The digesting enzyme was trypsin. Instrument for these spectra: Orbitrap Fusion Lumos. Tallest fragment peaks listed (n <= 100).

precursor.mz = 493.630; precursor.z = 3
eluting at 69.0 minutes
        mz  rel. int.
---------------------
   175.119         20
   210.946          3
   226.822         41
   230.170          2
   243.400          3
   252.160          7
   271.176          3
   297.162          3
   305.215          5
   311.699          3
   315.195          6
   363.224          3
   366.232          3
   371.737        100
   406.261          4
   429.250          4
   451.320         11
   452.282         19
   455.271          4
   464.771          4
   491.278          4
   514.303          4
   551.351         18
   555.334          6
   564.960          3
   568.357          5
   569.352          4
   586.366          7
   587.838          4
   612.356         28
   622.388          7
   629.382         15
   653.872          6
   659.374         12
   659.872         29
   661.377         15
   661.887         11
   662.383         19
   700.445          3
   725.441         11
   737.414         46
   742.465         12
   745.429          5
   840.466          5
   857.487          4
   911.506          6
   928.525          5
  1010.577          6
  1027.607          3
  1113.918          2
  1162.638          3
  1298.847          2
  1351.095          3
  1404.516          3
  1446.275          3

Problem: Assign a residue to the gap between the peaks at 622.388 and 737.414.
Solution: A residue mass of 115.027, that of aspartate (D), matches the observed gap of 115.026.

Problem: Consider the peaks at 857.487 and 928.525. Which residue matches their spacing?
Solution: Observed 71.038, residue mass 71.037, matched to alanine (A).

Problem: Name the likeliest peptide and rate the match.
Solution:
* [TMTpro]-FVADIGGALRR (confidence 99%)

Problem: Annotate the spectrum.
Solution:
175.12 → y1
305.22 → tag ion
315.20 → y6++
363.22 → y7-NH3++
371.74 → y7++
429.25 → y8++
452.28 → b1
464.77 → y9++
514.30 → y10++
551.35 → b2
555.33 → y5-NH3
612.36 → y6-NH3
622.39 → b3
629.38 → y6
725.44 → y7-NH3
737.41 → b4
742.47 → y7
840.47 → y8-NH3
857.49 → y8
911.51 → y9-NH3
928.53 → y9
1010.58 → y10-NH3
1027.61 → y10

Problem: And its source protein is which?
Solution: DNA 3'-5' helicase (Bd3139, Q6MIL6), residues 162 to 172.